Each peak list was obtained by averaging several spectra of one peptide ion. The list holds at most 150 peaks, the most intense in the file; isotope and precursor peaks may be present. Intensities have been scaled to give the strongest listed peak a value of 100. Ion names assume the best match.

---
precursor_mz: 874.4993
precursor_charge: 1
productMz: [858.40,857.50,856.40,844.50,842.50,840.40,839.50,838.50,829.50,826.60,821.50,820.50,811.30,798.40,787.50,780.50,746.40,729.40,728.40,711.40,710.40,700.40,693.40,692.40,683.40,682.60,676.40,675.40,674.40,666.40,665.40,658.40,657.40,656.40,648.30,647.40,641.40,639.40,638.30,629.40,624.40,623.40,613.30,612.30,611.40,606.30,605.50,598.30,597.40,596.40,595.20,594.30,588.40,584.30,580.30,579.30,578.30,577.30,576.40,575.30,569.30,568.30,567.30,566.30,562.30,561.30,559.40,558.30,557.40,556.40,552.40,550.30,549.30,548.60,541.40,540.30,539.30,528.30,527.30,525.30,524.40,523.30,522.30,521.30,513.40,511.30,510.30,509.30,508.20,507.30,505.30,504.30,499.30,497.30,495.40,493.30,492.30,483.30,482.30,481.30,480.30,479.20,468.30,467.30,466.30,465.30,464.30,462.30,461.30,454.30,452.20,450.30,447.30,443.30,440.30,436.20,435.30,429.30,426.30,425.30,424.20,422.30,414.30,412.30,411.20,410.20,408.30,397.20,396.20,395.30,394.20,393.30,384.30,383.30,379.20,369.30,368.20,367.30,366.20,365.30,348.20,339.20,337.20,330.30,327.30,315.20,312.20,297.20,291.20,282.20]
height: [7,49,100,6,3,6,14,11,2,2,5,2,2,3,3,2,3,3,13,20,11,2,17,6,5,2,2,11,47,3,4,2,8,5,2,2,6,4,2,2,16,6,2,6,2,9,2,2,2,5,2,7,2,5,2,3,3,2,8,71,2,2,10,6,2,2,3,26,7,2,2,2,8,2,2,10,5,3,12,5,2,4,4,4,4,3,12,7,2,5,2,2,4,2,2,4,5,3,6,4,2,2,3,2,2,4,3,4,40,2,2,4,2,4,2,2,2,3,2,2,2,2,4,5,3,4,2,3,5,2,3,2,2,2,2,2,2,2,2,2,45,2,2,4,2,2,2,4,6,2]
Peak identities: 856.40 p-H2O, 575.30 y6, 674.40 y7, 348.20 y4, 558.30 y6-NH3, 728.40 b8, 527.30 b5, 675.40 y7 13C, 710.40 b8-H2O, 576.40 y6 13C, 559.40 y6-NH3 13C, 528.30 b5 13C, 729.40 b8 13C
Peptide call: ISVINGGSK
Estimated confidence: probable, 85%
Next best: ISVNIGGSK - outside chance, 10%
These differ by one swap of neighbours.
Chemical formula: C37H67N11O13
Calculated mass: 873.4920 Da
Matched intensity: 36%
Backbone bonds with an ion: 4 of 8

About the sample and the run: The sample derives from Rattus norvegicus. The fragmentation method was CID. Fragment masses are of low resolution, good to about 0.5 m/z.